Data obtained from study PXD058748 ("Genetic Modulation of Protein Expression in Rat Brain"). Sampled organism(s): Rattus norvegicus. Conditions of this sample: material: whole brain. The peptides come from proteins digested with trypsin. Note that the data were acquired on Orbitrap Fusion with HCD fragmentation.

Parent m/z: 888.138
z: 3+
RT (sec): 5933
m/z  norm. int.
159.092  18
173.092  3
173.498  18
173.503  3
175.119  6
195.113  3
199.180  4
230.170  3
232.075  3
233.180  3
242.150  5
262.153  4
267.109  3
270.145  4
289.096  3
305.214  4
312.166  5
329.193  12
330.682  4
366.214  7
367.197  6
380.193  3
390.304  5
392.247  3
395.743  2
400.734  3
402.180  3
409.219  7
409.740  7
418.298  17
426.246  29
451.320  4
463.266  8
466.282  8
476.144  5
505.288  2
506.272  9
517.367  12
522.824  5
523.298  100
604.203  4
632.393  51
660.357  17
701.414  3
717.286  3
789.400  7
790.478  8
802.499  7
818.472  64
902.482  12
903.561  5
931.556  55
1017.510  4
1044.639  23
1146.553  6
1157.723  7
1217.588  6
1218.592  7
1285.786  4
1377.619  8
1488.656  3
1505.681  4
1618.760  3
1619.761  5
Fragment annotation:
175.119	y1 +R
329.193	y3 +PG
426.246	y4 +P
523.298	y5 +P
262.153	y5++
660.357	y6 +H
330.682	y6++
789.400	y7 +E
902.482	y8 +I
1017.510	y9 +D
1146.553	y10 +E
1217.588	y11 +A
1377.619	y12 +C[Carbamidomethyl]
1505.681	y13 +Q
1618.760	y14 +L
418.298	b1 +[TMTpro]-L
517.367	b2 +V
632.393	b3 +D
818.472	b4 +W
931.556	b5 +I
1044.639	b6 +I
1157.723	b7 +L
1285.786	b8 +Q
312.166	y3-NH3
409.219	y4-NH3
506.272	y5-NH3
1488.656	y13-NH3
390.304	a1
790.478	a4
903.561	a5
195.113	internal-PP
232.075	internal-C[Carbamidomethyl]A
242.150	internal-LQ
267.109	internal-EH
289.096	internal-QC[Carbamidomethyl]
380.193	internal-IEH
402.180	internal-LQC[Carbamidomethyl]
476.144	internal-C[Carbamidomethyl]AED
159.092	Imm-W
305.214	cleaved tag
1218.592	y11 13C
1619.761	y14 13C
Top hit: [TMTpro]-LVDWIILQC[Carbamidomethyl]AEDIEHPPPGR
Est. probability: 99%
Chemical formula: C114[13C]7H189N29[15N]2O34S | Theoretical neutral mass: 2661.3909 Da | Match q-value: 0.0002 | Protein match: Transgelin-3 (Tagln3, P37805) | Precursor neutral mass: 2661.392 Da | Residues the ladder does not order: P18-G19